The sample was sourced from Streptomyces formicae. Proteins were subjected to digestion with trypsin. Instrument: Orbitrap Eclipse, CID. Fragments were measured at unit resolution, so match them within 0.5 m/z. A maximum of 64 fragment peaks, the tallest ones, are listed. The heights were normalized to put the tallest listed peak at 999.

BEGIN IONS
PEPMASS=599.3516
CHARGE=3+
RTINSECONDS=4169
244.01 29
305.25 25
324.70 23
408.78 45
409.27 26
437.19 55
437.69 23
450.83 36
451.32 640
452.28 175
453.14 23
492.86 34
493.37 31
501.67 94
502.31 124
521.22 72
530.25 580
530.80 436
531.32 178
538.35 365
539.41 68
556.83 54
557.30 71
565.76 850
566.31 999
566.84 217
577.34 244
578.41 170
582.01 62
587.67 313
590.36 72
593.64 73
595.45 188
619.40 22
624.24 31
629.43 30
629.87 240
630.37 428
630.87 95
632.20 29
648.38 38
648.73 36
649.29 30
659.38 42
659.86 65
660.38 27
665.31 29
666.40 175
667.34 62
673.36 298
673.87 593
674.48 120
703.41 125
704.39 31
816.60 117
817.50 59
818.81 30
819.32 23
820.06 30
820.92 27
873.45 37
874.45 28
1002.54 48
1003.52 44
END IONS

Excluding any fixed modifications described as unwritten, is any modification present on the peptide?
Yes. To report: a TMTpro tag on the N-terminus and a TMTpro tag on K13.

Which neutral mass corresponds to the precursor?
Neutral mass: 1795.033 Da; formula: (m/z − 1.00728) × 3.

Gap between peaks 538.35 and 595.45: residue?
Delta = 57.10; match: glycine (G) (residue mass 57.02).

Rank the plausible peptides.
(+304.21)-GLVEIGEGAAGSK(+304.21)
Chance of being right: 99%

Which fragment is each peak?
451.32 = y1 | 452.28 = y1 13C | 501.67 = b7++ | 530.25 = b8++ | 538.35 = y2 | 539.41 = y2 13C | 566.31 = b9++ | 577.34 = y3-H2O | 595.45 = y3 | 629.87 = b11++ | 648.38 = y4-H2O | 666.40 = y4 | 667.34 = y4 13C | 673.36 = b12++ | 703.41 = b4 | 704.39 = b4 13C | 816.60 = b5 | 817.50 = b5 13C | 873.45 = b6 | 1002.54 = b7